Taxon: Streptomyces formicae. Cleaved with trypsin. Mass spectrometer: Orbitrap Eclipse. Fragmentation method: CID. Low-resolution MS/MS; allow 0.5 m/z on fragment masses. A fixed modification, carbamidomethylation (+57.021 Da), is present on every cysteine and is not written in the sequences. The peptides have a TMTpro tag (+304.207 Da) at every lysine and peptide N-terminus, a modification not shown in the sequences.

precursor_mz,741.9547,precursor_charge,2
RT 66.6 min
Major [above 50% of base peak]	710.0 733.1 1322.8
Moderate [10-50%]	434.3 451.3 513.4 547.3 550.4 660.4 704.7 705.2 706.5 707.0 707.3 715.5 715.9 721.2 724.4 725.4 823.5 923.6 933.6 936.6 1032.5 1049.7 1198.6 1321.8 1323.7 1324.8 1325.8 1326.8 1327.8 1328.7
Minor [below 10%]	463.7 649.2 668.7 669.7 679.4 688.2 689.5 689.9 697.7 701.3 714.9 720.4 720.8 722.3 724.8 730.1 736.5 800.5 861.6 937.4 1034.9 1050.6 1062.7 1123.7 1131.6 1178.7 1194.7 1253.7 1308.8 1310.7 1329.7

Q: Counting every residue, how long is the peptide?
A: It contains 8 residues.

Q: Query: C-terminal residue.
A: K, lysine.

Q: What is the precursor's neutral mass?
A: 1481.895 Da; that is (m/z − 1.00728) times 2.

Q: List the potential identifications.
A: EILSGEVK, high

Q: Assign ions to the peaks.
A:
| m/z | ion |
|---|---|
| 434.3 | b1 |
| 451.3 | y1 |
| 547.3 | b2 |
| 550.4 | y2 |
| 660.4 | b3 |
| 679.4 | y3 |
| 733.1 | parent-18^2 |
| 736.5 | y4 |
| 823.5 | y5 |
| 933.6 | b6 |
| 936.6 | y6 |
| 1032.5 | b7 |
| 1049.7 | y7 |
| 1050.6 | y7 M+1 |

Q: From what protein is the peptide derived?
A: Chaperone protein ClpB (clpB, A0A291QCB4), residues 836 to 843.

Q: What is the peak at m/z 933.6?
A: That peak, m/z 933.6, is b6: the first 6 residues (EILSGE), charge 1+.

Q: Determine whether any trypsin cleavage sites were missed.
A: There are none.